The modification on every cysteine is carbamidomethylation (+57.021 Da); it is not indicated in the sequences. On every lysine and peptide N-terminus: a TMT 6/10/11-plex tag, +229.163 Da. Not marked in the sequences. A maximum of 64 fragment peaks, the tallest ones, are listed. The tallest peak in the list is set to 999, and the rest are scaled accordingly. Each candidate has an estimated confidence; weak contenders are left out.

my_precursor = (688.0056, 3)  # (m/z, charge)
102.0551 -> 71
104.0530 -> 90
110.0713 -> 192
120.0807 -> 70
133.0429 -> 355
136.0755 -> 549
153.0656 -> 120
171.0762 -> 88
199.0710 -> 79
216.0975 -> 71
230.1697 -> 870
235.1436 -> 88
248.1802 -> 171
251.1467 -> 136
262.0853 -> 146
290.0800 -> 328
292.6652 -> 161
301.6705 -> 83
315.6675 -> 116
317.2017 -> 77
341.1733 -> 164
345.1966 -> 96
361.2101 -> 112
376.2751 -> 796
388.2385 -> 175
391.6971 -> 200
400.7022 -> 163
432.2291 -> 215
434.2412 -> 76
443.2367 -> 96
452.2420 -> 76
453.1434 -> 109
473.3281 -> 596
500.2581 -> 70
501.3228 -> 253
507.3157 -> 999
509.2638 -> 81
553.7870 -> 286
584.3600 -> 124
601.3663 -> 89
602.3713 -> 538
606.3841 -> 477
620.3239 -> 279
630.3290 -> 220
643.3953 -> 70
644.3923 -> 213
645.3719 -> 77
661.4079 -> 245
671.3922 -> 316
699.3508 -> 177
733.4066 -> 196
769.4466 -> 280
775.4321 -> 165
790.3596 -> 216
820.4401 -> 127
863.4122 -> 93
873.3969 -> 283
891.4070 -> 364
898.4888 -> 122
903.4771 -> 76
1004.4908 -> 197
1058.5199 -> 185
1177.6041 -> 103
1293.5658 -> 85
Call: DSPTCTICEYVMK
Confidence in the match: near certain, 99%
Close rivals: none
PTMs: only the fixed ones
Molecular formula: C82[13C]8H146N18[15N]2O28S3
Mass error: -1.8 ppm
Explained intensity: 49%
Bond coverage: 11 of 12
Taxon: Oreochromis niloticus
Observed mass: 2060.995 Da
Order taken from the database: P3-T4
Labelled peaks:
ion	m/z
imm(E)	102.0551
imm(M)	104.0530
imm(C(cam))	133.0429
imm(Y)	136.0755
cleaved tag	230.1697
a1	317.2017
b1	345.1966
y1	376.2751
b2	432.2291
internal-CEY	453.1434
y2	507.3157
y3	606.3841
b4	630.3290
y4	769.4466
b5	790.3596
a6	863.4122
b6-H2O	873.3969
b6	891.4070
y5	898.4888
b7	1004.4908
y6	1058.5199
b9	1293.5658

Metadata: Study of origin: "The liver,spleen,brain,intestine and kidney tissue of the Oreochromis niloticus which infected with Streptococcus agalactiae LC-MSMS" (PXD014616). The sample was taken from Oreochromis niloticus niloticus. Conditions of this sample: fraction: 10. Proteins were digested with trypsin. Fragmentation was carried out by HCD, with Q Exactive as the instrument.